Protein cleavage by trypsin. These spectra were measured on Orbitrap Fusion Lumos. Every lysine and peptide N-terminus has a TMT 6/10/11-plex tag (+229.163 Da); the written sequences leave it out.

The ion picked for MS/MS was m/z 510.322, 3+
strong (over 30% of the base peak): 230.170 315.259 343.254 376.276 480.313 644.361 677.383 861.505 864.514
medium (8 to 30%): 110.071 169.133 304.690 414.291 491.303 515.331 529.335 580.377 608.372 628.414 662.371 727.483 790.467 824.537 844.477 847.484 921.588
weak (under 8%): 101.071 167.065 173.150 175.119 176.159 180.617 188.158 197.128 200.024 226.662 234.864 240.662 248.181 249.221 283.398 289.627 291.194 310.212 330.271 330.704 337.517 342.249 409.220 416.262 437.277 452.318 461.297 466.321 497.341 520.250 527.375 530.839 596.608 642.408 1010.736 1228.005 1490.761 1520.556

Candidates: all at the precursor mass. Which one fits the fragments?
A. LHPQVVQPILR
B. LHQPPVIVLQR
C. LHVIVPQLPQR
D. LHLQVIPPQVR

Choice B, LHQPPVIVLQR.

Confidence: 0.99
Marked peaks: [(101.071, "Imm-Q"), (110.071, "Imm-H"), (175.119, "y1+"), (230.170, "cleaved tag"), (240.662, "b2++"), (304.690, "b3++"), (310.212, "int. PVI"), (315.259, "a1+"), (343.254, "b1+"), (416.262, "y3+"), (452.318, "a2+"), (461.297, "y8++"), (480.313, "b2+"), (515.331, "y4+"), (580.377, "a3+"), (608.372, "b3+"), (628.414, "y5+"), (727.483, "y6+"), (824.537, "y7+"), (921.588, "y8+")]